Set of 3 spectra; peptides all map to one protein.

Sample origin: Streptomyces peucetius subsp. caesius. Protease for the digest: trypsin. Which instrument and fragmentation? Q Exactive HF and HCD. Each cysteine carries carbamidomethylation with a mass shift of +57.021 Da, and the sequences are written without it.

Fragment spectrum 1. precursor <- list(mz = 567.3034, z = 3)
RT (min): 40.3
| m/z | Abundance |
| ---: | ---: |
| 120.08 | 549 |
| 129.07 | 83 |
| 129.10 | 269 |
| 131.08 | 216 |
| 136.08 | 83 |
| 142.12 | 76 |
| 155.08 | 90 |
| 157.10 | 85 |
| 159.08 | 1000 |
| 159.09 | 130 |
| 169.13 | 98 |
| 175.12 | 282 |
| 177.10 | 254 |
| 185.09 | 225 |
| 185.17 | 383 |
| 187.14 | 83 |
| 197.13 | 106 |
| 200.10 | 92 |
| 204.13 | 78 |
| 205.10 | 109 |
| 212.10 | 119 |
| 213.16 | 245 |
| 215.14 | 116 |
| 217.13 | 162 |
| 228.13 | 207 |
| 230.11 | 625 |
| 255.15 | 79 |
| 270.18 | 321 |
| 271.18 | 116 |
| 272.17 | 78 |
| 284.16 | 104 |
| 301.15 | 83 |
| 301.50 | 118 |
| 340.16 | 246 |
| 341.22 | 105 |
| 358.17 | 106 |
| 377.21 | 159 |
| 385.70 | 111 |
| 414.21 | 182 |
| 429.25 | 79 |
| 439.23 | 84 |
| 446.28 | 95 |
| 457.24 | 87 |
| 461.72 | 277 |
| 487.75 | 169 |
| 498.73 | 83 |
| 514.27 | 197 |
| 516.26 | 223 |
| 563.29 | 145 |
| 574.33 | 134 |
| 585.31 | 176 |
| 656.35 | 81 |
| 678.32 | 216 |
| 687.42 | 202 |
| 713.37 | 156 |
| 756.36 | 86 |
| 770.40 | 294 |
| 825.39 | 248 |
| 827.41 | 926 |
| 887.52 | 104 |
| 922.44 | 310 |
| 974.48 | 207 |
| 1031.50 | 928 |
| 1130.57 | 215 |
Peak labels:
y1+ +R 175.12
y3+ +TT 377.21
y4+ +H 514.27
y5+ +A 585.31
y6+ +A 656.35
y7+ +G 713.37
y8+ +G 770.40
y8++ 385.70
y9+ +G 827.41
y9++ 414.21
y10+ +F 974.48
y10++ 487.75
y11+ +G 1031.50
y11++ 516.26
y12+ +V 1130.57
b2+ +TG 159.08
b3+ +A 230.11
b4+ +A 301.15
b5+ +G 358.17
b6+ +V 457.24
b3-H2O+ 212.10
b5-H2O+ 340.16
b6-H2O+ 439.23
a2+ 131.08
a6+ 429.25
internal-GA 129.07
internal-GV-CO 129.10
internal-GV 157.10
internal-GF-CO 177.10
internal-VL-CO 185.17
internal-GAA 200.10
internal-GF 205.10
internal-VL 213.16
internal-AGV 228.13
internal-GVL 270.18
internal-AGVL 341.22
imm F 120.08
Possible identities:
1. TGAAGVLVGFGGGAAHTTR, probability 99%

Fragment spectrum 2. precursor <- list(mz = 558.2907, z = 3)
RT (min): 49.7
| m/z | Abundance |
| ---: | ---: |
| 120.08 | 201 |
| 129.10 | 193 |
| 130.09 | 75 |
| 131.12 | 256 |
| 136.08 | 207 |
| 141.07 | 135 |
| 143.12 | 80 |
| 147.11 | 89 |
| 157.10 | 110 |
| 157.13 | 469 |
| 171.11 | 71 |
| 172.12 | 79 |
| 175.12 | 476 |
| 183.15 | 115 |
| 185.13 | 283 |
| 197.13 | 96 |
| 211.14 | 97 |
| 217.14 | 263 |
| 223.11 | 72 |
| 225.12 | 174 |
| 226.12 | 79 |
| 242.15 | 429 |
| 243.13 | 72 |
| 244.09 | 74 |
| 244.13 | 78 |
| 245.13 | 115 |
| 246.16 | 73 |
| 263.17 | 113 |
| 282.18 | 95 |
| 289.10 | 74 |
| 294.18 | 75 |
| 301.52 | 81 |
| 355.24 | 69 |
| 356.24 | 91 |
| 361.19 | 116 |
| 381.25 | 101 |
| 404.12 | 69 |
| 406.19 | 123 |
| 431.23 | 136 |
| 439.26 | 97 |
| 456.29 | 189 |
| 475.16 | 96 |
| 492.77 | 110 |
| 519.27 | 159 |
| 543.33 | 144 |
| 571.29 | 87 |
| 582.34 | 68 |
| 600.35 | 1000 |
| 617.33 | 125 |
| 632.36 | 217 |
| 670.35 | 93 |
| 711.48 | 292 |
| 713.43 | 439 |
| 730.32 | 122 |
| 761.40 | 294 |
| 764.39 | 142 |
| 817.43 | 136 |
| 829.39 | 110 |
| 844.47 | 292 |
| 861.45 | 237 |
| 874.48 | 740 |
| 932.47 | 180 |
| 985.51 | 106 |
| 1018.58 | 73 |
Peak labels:
y1+ +R 175.12
y2+ +A 246.16
y4+ +PL 456.29
y5+ +S 543.33
y6+ +G 600.35
y7+ +I 713.43
y8+ +M 844.47
b2+ +AI 185.13
b8+ 730.32
b9+ +V 829.39
y4-NH3+ 439.26
y6-H2O+ 582.34
a2+ 157.13
internal-GAD 244.09
internal-PLA 282.18
internal-ACG 289.10
internal-CGAD 404.12
Possible identities:
1. AIACGADAVMIGSPLAR, probability 99%

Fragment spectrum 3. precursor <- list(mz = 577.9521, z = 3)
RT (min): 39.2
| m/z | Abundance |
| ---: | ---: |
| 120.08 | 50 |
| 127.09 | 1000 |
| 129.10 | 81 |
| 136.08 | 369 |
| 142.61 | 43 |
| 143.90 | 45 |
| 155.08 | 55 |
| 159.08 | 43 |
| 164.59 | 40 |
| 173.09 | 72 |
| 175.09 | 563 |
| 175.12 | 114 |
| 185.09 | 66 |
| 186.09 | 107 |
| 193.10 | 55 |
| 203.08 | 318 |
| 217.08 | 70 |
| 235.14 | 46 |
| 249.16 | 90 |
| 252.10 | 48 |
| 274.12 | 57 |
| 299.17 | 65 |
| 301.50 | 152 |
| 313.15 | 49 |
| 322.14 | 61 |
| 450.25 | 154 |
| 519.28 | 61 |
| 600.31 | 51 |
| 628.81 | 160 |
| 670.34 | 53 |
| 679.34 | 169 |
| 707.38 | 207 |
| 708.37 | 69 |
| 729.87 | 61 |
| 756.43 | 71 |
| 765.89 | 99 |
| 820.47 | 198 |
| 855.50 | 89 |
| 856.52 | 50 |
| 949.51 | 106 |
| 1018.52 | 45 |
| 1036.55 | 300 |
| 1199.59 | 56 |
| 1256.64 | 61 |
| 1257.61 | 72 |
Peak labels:
y1+ +R 175.12
y3+ +FQ 450.25
y5+ +KE 707.38
y6+ +L 820.47
y7+ +E 949.51
y8+ +S 1036.55
y9+ +Y 1199.59
y9++ 600.31
y10+ +G 1256.64
y10++ 628.81
y11++ +T 679.34
y12++ +T 729.87
b2+ +AM 203.08
b3+ +A 274.12
y8-H2O+ 1018.52
y11-H2O++ 670.34
a2+ 175.09
internal-AT-H2O 155.08
internal-TG 159.08
internal-AT 173.09
internal-SE 217.08
internal-TGY 322.14
imm F 120.08
imm Y 136.08
Possible identities:
1. AMATTGYSELKEFQR, probability 99%

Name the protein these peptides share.
GuaB3 family IMP dehydrogenase-related protein (OGH68_21810, A0ABY6ID05).

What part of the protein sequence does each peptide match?
TGAAGVLVGFGGGAAHTTR (207-225), AIACGADAVMIGSPLAR (274-290), AMATTGYSELKEFQR (348-362).

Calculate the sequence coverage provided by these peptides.
In residues: 51 of 374, or 14%.